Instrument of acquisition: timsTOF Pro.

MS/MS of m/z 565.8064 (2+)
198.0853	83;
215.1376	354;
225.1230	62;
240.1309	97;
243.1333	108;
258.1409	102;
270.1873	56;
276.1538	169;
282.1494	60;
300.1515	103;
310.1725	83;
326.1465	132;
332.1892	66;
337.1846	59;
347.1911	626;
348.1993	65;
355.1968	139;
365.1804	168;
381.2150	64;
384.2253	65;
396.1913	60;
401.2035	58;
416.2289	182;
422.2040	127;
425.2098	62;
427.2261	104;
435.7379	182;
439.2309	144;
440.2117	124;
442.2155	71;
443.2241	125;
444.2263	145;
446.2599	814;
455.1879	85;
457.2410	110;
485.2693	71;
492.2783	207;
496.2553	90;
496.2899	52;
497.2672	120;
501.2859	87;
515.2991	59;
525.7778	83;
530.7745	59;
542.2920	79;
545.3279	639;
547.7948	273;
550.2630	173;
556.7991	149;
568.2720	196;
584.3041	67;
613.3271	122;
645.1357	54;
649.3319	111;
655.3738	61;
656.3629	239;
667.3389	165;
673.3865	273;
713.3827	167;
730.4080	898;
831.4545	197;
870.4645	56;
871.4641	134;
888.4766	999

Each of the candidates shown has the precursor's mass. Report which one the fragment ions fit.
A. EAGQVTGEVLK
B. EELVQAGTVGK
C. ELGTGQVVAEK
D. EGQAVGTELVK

C

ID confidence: 0.99
Assignments:
y2: 276.15
y3: 347.19
y4: 446.26
y5: 545.33
y6: 673.39
y7: 730.41
y8: 831.45
y8^2: 416.23
y9: 888.48
y10^2: 501.29
b2: 243.13
b3: 300.15
b4: 401.20
y2-H2O: 258.14
y6-H2O: 655.37
y6-NH3: 656.36
y7-NH3: 713.38
y9-H2O: 870.46
y9-H2O^2: 435.74
y10-H2O^2: 492.28
b2-H2O: 225.12
b5-H2O: 440.21
b6-H2O: 568.27
b7-H2O: 667.34
a2: 215.14
prec-H2O^2: 556.80
internal GQVV: 384.23